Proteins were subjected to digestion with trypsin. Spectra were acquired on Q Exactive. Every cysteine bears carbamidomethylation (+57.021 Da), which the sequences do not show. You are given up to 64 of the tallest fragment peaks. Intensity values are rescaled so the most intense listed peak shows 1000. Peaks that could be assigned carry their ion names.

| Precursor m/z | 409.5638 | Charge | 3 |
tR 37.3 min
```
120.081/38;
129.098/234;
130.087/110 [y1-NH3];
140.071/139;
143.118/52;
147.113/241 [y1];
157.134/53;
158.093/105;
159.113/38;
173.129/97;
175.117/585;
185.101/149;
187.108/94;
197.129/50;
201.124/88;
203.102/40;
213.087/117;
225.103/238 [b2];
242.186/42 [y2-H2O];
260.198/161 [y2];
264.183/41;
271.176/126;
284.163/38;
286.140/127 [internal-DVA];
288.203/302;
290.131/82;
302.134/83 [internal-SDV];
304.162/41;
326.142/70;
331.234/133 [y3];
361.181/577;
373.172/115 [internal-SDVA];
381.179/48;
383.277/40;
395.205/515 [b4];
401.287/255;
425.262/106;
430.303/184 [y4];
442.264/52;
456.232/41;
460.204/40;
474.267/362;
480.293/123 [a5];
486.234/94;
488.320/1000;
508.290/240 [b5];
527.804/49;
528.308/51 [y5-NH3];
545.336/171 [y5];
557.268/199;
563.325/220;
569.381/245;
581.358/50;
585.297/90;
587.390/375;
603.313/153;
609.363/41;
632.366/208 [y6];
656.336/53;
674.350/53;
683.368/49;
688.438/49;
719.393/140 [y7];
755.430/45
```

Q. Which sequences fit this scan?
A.
  HSLGLSSDVAIK | 0.99

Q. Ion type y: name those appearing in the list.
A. y1, y2, y3, y4, y5, y6 and y7.